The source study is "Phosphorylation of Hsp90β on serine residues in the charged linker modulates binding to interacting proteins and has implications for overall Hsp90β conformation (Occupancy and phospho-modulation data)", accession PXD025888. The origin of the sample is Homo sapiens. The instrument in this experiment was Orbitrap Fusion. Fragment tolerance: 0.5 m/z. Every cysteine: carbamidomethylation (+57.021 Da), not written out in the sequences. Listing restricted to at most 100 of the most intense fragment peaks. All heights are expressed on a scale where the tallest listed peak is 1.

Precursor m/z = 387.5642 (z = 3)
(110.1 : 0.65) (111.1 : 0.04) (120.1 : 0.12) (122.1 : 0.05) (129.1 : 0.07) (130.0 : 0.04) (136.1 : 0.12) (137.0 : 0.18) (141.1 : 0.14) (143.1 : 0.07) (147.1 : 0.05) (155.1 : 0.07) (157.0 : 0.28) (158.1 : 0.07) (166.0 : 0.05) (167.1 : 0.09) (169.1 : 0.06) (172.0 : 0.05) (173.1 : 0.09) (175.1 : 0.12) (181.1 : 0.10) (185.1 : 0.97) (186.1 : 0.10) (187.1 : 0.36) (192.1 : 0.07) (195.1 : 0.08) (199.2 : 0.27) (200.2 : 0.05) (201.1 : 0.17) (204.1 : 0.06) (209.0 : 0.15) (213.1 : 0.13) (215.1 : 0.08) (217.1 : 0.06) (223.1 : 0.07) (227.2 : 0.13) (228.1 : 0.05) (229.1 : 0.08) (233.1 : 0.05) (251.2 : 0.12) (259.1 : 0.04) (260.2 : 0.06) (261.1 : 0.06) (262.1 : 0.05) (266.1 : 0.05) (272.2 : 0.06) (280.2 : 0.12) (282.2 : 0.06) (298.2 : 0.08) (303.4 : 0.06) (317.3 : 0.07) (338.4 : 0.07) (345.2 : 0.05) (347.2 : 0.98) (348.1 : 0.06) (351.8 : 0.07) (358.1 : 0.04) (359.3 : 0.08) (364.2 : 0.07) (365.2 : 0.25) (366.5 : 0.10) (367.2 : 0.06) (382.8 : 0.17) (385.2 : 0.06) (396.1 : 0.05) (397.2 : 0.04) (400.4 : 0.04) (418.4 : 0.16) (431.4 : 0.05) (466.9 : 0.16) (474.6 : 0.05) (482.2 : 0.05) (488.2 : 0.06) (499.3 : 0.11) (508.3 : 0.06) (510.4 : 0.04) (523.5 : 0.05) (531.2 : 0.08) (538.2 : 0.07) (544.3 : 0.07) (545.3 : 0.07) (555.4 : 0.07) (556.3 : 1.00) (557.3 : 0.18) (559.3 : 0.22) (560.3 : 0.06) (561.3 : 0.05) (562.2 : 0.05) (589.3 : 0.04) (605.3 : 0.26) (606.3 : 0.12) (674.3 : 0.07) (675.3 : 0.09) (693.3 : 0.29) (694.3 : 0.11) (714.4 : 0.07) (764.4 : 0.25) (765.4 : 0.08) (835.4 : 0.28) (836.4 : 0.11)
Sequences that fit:
* VLIAAHGNSLR[Label:13C(6)15N(4)]	confident
Mods: a heavy SILAC label on R11 | Molecular formula: C44[13C]6H87N13[15N]4O14 | Monoisotopic mass: 1159.6701 Da | Share of listed intensity explained: 50% | Stretches of unproven order: none
Annotation:
ion	m/z
immonium H	110.1
y1-H2O	167.1
y1	185.1
b2-H2O	195.1
b2	213.1
y2-H2O	280.2
y2	298.2
y6++	347.2
y3-H2O	367.2
y7++	382.8
y3	385.2
y8++	418.4
y4	499.3
y10++	531.2
y5	556.3
y5 isotope	557.3
b6	605.3
b6 isotope	606.3
y6-H2O	675.3
y6	693.3
y6 isotope	694.3
y7	764.4
y7 isotope	765.4
y8	835.4
y8 isotope	836.4